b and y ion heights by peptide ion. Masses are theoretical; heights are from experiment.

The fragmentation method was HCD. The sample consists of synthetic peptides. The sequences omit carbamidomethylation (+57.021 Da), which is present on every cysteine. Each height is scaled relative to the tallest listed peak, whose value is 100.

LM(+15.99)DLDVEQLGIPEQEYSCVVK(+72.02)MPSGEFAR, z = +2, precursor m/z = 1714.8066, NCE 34
175.119	11	y1
261.127	6	b2
376.154	23	b3
393.224	9	y3
489.238	5	b4
579.289	7	y5
604.265	15	b5
703.333	10	b6
763.373	100	y7
832.376	5	b7
894.414	29	y8
960.434	8	b8
1073.518	5	b9
1094.530	28	y9
1130.540	9	b10
1193.598	14	y10

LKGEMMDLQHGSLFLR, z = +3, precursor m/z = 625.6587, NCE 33
175.119	37	y1
242.186	15	b2
288.203	7	y2
415.238	39	y7²⁺
428.250	3	b4
435.271	10	y3
479.267	4	y8²⁺
535.809	13	y9²⁺
548.355	6	y4
559.291	3	b5
593.322	12	y10²⁺
635.388	18	y5
658.843	15	y11²⁺
692.409	100	y6
724.363	30	y12²⁺
788.884	7	y13²⁺
794.387	5	b14²⁺
805.358	10	b7
817.395	82	y14²⁺
829.468	94	y7
881.442	8	y15²⁺
918.442	2	b8
957.526	28	y8
1046.501	2	b9
1070.611	18	y9
1185.637	24	y10
1316.678	11	y11
1447.719	3	y12

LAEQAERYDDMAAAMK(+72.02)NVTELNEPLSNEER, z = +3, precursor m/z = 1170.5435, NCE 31
175.119	25	y1
217.106	3	y3²⁺
304.162	13	y2
314.171	3	b3
422.712	2	y7²⁺
433.204	14	y3
442.230	3	b4
513.267	4	b5
547.247	10	y4
596.267	8	b10²⁺
600.796	1	y10²⁺
634.279	25	y5
661.788	3	b11²⁺
665.318	4	y11²⁺
697.306	13	b12²⁺
715.842	2	y12²⁺
732.825	15	b13²⁺
747.363	3	y6
768.343	8	b14²⁺
798.410	4	b7
833.864	3	b15²⁺
844.416	100	y7
933.922	8	b16²⁺
973.458	36	y8
987.975	1	y16²⁺
1040.477	11	b18²⁺
1076.501	6	b9
1087.501	38	y9
1091.001	1	b19²⁺
1094.531	1	y19²⁺
1155.522	1	b20²⁺
1191.528	5	b10
1200.585	19	y10
1322.568	9	b11
1329.628	21	y11
1393.605	12	b12
1430.676	40	y12
1464.642	21	b13
1529.744	5	y13
1535.679	21	b14
1643.787	7	y14
1666.720	16	b15
1843.903	1	y15
1866.836	3	b16
1974.944	2	y16

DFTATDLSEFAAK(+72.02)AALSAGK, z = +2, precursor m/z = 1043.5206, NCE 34
147.113	66	y1
204.134	55	y2
263.103	58	b2
275.171	34	y3
362.203	100	y4
364.150	53	b3
435.187	25	b4
475.287	58	y5
546.325	55	y6
617.362	56	y7
817.478	26	y8
888.515	23	y9
1106.620	25	y11
1235.663	23	y12
1322.695	35	y13

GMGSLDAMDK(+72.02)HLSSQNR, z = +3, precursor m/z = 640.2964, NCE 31
189.069	60	b2
246.091	17	b3
289.162	9	y2
333.123	10	b4
417.220	4	y3
421.217	13	y7²⁺
504.252	21	y4
521.275	37	y8²⁺
578.789	12	y9²⁺
591.284	100	y5
608.260	4	b11²⁺
644.309	23	y10²⁺
679.828	54	y11²⁺
704.369	86	y6
737.341	31	y12²⁺
793.883	31	y13²⁺
837.399	20	y14²⁺
841.427	46	y7
865.910	85	y15²⁺
1041.544	21	y8
1156.571	18	y9
1287.611	4	y10
1473.675	1	y12
1673.791	4	y14

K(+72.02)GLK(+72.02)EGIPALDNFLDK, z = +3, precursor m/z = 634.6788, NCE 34
147.113	21	y1
258.145	19	b2
262.140	19	y2
286.176	4	b4²⁺
350.697	5	b5²⁺
371.229	49	b3
375.224	11	y3
376.185	5	y6²⁺
379.208	13	b6²⁺
516.772	79	y9²⁺
522.292	6	y4
571.345	25	b4
636.335	26	y5
700.388	13	b5
751.362	32	y6
757.409	41	b6
864.446	67	y7
870.493	16	b7
935.483	64	y8
1032.536	100	y9
1038.583	5	b9

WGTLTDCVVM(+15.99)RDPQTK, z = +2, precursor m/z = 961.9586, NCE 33
147.113	7	y1
244.108	20	b2
248.160	25	y2
345.156	39	b3
376.219	4	y3
473.272	100	y4
588.299	4	y5
674.314	6	b6
744.400	10	y6
834.345	4	b7
891.435	5	y7
990.504	10	y8

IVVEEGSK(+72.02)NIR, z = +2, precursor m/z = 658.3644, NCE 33
175.119	12	y1
213.160	56	b2
288.203	5	y2
312.228	7	b3
345.201	1	y5²⁺
373.711	1	y6²⁺
402.246	7	y3
438.233	1	y7²⁺
441.271	3	b4
552.288	1	y9²⁺
570.313	1	b5
602.362	6	y4
689.394	7	y5
746.416	50	y6
875.458	56	y7
1004.501	75	y8
1103.569	100	y9
1202.638	10	y10